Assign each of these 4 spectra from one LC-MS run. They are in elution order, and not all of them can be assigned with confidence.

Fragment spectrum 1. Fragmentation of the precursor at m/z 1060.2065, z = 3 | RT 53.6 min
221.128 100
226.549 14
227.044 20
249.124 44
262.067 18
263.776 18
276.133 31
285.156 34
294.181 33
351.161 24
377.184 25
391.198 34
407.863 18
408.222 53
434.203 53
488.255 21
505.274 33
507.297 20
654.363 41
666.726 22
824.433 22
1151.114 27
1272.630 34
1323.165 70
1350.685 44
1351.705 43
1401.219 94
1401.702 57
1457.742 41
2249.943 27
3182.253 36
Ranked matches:
#1 TFQGVTEDSTSQLYLRPETAQ(deam)GIFVNFK at M+1 (tentative)
#2 TFQGVTEDSTSQ(deam)LYLRPETAQGIFVNFK at M+1 (speculative)
Peaks accounted for, taking the likeliest candidate:
| m/z | ion |
|---|---|
| 294.181 | y2 |
| 408.222 | y3 |
| 507.297 | y4 |
| 654.363 | y5 |
| 1351.705 | y12 |
| 1272.630 | y22^2+ |
| 1323.165 | y23^2+ |
| 1401.219 | y25^2+ |
| 249.124 | b2 |
| 377.184 | b3 |
| 434.203 | b4 |
| 391.198 | y3-17 |
| 221.128 | a2 |
| 276.133 | int. FQ |
| 285.156 | int. QGV |

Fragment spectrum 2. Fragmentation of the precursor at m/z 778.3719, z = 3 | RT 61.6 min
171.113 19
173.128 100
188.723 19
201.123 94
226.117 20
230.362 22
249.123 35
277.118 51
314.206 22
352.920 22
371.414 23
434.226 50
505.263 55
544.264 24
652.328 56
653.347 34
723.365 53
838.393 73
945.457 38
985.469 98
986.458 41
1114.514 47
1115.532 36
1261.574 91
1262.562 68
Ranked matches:
#1 TVIWNGPM(ox)GVFEFDAFAEGTK at M+1 (fair)
#2 TVIWNGP(ox)MGVFEFDAFAEGTK at M+1 (speculative)
#3 TVIW(ox)NGPMGVFEFDAFAEGTK at M+1 (speculative)
Same sequence; the site is what is uncertain.
Peaks accounted for, taking the likeliest candidate:
| m/z | ion |
|---|---|
| 434.226 | y4 |
| 505.263 | y5 |
| 652.328 | y6 |
| 723.365 | y7 |
| 838.393 | y8 |
| 985.469 | y9 |
| 1114.514 | y10 |
| 1261.574 | y11 |
| 201.123 | b2 |
| 314.206 | b3 |
| 653.347 | b6-18 |
| 173.128 | a2 |
| 249.123 | int. FE-28 |
| 277.118 | int. FE |

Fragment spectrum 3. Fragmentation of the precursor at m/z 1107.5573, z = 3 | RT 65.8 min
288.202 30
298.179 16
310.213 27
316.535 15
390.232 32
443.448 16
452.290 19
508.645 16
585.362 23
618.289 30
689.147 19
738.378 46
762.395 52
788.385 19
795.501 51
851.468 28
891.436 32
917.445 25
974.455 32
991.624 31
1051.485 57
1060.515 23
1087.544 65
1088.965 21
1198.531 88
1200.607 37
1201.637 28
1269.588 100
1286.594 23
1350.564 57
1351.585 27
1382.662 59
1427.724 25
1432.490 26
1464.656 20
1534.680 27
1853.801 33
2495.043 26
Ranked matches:
#1 FAAQEAGLEGLLPSLTGPNAIAFC(cam)ESDAVATAK at M+1 (good)
Intensity explained: 50%
Peaks accounted for:
| m/z | ion |
|---|---|
| 390.232 | y4 |
| 762.395 | y8 |
| 891.436 | y9 |
| 1051.485 | y10 |
| 1198.531 | y11 |
| 1269.588 | y12 |
| 1382.662 | y13 |
| 1060.515 | y21^2+ |
| 618.289 | b6 |
| 788.385 | b8 |
| 917.445 | b9 |
| 974.455 | b10 |
| 1087.544 | b11 |
| 1200.607 | b12 |

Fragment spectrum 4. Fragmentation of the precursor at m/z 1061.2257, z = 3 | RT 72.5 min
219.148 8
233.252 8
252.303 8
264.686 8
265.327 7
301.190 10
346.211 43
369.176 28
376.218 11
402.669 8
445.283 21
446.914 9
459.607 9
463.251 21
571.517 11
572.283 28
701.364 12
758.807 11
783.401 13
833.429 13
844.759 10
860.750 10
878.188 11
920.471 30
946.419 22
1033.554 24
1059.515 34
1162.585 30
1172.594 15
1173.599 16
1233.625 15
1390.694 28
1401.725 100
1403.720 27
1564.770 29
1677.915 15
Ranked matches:
#1 VVFVPNFNVSSAEIIYPAAEISEQISTAGK at M+1 (good)
Intensity explained: 66%
Peaks accounted for:
| m/z | ion |
|---|---|
| 376.218 | y4 |
| 463.251 | y5 |
| 833.429 | y8 |
| 920.471 | y9 |
| 1033.554 | y10 |
| 1162.585 | y11 |
| 1233.625 | y12 |
| 1401.725 | y14 |
| 701.364 | y14^2+ |
| 1564.770 | y15 |
| 346.211 | b3 |
| 445.283 | b4 |
| 1390.694 | b13 |
| 1172.594 | b11-18 |
| 1173.599 | b11-17 |
| 369.176 | int. PAAE |
| 572.283 | int. PNFNV |

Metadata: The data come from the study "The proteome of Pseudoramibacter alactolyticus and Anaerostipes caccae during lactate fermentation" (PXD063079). Species listed for the study: Anaerostipes caccae and Pseudoramibacter alactolyticus. Sample conditions: material: cells; time: mid-exponential phase. The proteins underwent trypsin digestion. Precursors were fragmented using HCD; instrument: Q Exactive.